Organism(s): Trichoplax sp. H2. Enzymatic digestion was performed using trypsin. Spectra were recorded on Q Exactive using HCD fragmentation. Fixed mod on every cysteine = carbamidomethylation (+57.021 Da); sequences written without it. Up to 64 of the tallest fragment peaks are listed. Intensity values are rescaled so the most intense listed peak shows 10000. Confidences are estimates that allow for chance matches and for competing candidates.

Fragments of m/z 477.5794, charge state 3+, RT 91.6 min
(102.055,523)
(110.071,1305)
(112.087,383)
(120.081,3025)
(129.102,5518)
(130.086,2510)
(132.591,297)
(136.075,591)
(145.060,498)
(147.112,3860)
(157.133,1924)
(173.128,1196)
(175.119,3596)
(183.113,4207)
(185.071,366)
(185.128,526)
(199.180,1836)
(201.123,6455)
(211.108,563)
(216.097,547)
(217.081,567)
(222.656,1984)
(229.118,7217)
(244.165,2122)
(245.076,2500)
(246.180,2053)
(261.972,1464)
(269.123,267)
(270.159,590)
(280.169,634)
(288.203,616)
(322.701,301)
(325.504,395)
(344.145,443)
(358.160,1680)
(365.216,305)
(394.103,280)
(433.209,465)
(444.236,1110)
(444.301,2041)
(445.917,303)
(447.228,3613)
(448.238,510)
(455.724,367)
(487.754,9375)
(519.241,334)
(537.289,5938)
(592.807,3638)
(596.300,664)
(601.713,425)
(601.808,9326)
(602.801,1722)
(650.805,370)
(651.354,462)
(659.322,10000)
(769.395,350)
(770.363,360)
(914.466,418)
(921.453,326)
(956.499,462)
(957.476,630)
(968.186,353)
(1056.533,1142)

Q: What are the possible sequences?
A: IDEVSGAAEDRLR [99%]

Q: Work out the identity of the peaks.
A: 175.119 [y1+], 288.203 [y2+], 444.301 [y3+], 222.656 [y3++], 280.169 [y4++], 444.236 [y8++], 487.754 [y9++], 537.289 [y10++], 601.808 [y11++], 659.322 [y12++], 229.118 [b2+], 358.160 [b3+], 957.476 [y9-NH3+], 1056.533 [y10-NH3+], 592.807 [y11-H2O++], 650.805 [y12-NH3++], 211.108 [b2-H2O+], 201.123 [a2+], 145.060 [int(SG)], 216.097 [int(SGA)], 217.081 [int(DE-CO)], 245.076 [int(DE)], 344.145 [int(DEV)], 102.055 [Imm-E], 112.087 [Imm-R-NH3]